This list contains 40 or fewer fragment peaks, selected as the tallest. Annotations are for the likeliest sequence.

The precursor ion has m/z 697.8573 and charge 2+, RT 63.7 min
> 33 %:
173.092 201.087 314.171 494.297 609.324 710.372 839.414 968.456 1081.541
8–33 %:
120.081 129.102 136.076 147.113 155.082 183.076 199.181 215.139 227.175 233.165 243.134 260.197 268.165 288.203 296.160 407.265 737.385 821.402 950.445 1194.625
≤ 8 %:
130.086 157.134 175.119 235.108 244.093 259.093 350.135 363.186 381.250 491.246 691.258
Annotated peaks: 147.113 is y1 | 260.197 is y2 | 407.265 is y3 | 494.297 is y4 | 609.324 is y5 | 710.372 is y6 | 839.414 is y7 | 968.456 is y8 | 1081.541 is y9 | 1194.625 is y10 | 201.087 is b2 | 314.171 is b3 | 129.102 is y1-18 | 130.086 is y1-17 | 821.402 is y7-18 | 950.445 is y8-18 | 183.076 is b2-18 | 296.160 is b3-18 | 173.092 is a2 | 199.181 is int(LL-28) | 215.139 is int(LE-28) | 227.175 is int(LL) | 235.108 is int(SF) | 243.134 is int(LE) | 259.093 is int(EE) | 350.135 is int(N(+0.98)SF) | 120.081 is Imm-F
Proposed peptide: EALLEETN(+0.98)SFLK
Assignment confidence: 99%
Alternatives: none close
Formula: C62H99N13O23 | Error: +1.7 ppm | Cleavages seen: 10 of 11 | Protein: Myocardial zonula adherens protein (MYZAP, P0CAP1) | Protein's organism: Homo sapiens | Precursor neutral mass: 1393.700 Da | Order not fixed by the main ion series: E1-A2

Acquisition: Sample species: Homo sapiens. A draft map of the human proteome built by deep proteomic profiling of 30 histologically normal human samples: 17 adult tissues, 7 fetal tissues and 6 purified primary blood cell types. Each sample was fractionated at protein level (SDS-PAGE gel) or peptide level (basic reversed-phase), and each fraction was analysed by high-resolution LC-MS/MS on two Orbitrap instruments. The sample: clinical group: histologically normal; time: adult; material: urinary bladder; extract: basic reversed-phase peptide fractionation; method: basic reversed-phase fractionation, LTQ Orbitrap Elite; fraction: 24. Cleaved with trypsin. How were the ions fragmented? By HCD.